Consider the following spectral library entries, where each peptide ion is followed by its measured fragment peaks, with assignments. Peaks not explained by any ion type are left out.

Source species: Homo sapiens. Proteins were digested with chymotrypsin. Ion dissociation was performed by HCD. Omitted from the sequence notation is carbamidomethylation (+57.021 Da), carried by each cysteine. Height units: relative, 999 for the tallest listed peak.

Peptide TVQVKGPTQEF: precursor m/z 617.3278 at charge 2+
<peaks>
120.081 / 128 "imm. F"
166.086 / 206 "y1"
173.128 / 999 "a2"
181.097 / 24 "int. PT-H2O"
183.113 / 21 "b2-H2O"
199.108 / 23 "int. PT"
200.139 / 56 "int. VQ-CO"
201.123 / 338 "b2"
228.134 / 82 "int. VQ"
230.113 / 62 "int. TQ"
256.129 / 30 "int. GPT"
258.108 / 47 "int. QE"
277.118 / 277 "y2-H2O"
295.129 / 26 "y2"
329.182 / 218 "b3"
384.187 / 30 "int. GPTQ"
384.224 / 31 "int. KGPT"
400.256 / 23 "a4"
405.176 / 38 "y3-H2O"
423.187 / 24 "y3"
428.251 / 56 "b4"
508.264 / 96 "y9-H2O²⁺"
613.367 / 27 "b6"
621.287 / 44 "y5"
678.308 / 132 "y6"
789.380 / 27 "y7-NH3"
806.403 / 284 "y7"
888.444 / 32 "y8-NH3"
905.470 / 202 "y8"
922.495 / 22 "b9-NH3"
939.524 / 33 "b9"
1015.518 / 104 "y9-H2O"
1016.505 / 218 "y9-NH3"
1033.528 / 242 "y9"
1068.565 / 25 "b10"
</peaks>
P(correct): 99%

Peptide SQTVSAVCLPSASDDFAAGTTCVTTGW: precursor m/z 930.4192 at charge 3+
<peaks>
159.077 / 74 "int. SA"
159.092 / 241 "imm. W"
185.092 / 114 "int. PS"
201.124 / 89 "int. TV"
203.103 / 72 "int. TT"
205.098 / 807 "y1"
216.098 / 270 "b2"
232.112 / 106 "int. VC-CO"
244.109 / 128 "y2-H2O"
260.107 / 142 "int. VC"
262.086 / 140 "int. TC"
262.119 / 999 "y2"
299.136 / 362 "b3-H2O"
317.146 / 210 "b3"
343.144 / 104 "int. TCV-H2O"
343.162 / 87 "int. PSAS"
361.155 / 238 "int. TCV"
363.167 / 282 "y3"
398.204 / 369 "b4-H2O"
416.215 / 118 "b4"
446.205 / 77 "y4-H2O"
458.189 / 167 "int. PSASD"
462.203 / 88 "int. TTCV"
464.215 / 253 "y4"
485.237 / 97 "b5-H2O"
556.274 / 314 "b6-H2O"
563.283 / 74 "y5"
573.216 / 483 "int. PSASDD"
574.284 / 196 "b6"
655.342 / 300 "b7-H2O"
673.353 / 222 "b7"
815.373 / 156 "b8-H2O"
833.381 / 212 "b8"
928.458 / 306 "b9-H2O"
946.470 / 282 "b9"
982.432 / 80 "y9"
1053.469 / 104 "y10"
1518.674 / 109 "b15"
</peaks>
P(correct): 99%